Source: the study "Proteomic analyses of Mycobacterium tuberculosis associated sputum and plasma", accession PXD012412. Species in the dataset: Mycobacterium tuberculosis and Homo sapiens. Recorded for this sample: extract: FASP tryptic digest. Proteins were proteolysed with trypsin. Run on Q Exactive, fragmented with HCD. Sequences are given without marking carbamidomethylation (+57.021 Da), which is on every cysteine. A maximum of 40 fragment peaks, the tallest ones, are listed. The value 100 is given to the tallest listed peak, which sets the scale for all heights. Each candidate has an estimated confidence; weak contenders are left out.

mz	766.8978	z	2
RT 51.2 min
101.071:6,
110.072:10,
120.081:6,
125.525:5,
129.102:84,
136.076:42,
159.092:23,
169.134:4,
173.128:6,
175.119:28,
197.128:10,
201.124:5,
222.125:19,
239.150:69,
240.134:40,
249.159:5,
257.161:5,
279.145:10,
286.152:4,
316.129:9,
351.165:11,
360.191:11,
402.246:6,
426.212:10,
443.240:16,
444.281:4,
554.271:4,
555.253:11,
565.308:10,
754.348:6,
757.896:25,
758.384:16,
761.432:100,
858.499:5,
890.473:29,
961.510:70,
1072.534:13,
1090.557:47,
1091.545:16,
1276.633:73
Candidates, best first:
* QKWEAEPVYVQR (99%)
Modifications: none
Monoisotopic mass: 1531.7783 Da
Precursor mass error: +1.8 ppm
Matched intensity: 79%
Bonds covered: 8 of 11
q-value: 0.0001
From protein: Zinc-alpha-2-glycoprotein (AZGP1, P25311)
Species: Homo sapiens
Measured neutral mass: 1531.781 Da
Residues the ladder does not order: Q1-K2, P7-V8, V10-Q11
Fragment matches:
- a1, 101.071
- immonium Y, 136.076
- immonium W, 159.092
- internal-PV-CO, 169.134
- y1, 175.119
- internal-PV, 197.128
- b2-H2O, 239.150
- b2-NH3, 240.134
- b2, 257.161
- y2-NH3, 286.152
- internal-WE, 316.129
- internal-PVY, 360.191
- y3, 402.246
- b3-NH3, 426.212
- b3, 443.240
- b4-H2O, 554.271
- b4-NH3, 555.253
- y4, 565.308
- b6-H2O, 754.348
- prec-H2O++, 757.896
- prec-NH3++, 758.384
- y6, 761.432
- y7, 890.473
- y8, 961.510
- y9-H2O, 1072.534
- y9, 1090.557
- y10, 1276.633